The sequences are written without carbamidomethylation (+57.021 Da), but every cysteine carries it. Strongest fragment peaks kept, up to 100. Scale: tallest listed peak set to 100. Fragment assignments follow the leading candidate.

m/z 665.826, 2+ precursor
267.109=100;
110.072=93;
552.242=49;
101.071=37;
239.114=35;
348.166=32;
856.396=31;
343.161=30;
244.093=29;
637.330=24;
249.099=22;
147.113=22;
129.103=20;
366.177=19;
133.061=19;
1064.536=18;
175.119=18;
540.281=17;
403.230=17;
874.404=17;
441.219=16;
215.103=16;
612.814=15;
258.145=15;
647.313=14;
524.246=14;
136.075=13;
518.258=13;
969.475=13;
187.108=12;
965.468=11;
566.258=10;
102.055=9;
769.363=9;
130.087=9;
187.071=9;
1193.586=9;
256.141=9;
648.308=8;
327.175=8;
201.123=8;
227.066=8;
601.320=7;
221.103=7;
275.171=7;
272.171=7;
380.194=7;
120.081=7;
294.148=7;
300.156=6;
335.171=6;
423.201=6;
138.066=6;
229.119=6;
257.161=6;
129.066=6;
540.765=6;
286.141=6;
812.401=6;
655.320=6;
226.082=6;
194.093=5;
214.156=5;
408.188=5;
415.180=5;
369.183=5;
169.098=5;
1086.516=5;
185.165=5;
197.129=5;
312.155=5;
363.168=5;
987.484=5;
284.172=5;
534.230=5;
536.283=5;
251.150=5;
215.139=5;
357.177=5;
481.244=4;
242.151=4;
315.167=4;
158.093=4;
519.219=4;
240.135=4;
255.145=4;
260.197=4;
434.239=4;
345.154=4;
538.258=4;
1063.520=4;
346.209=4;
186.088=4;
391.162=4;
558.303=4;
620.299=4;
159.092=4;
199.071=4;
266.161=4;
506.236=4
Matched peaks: no ion series assigned
First choice: unknown

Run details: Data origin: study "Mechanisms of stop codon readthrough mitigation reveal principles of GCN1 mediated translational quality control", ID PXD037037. Species in the dataset: Caenorhabditis elegans and Homo sapiens. The peptides come from proteins digested with trypsin. Instrument = Q Exactive HF; fragmentation = HCD.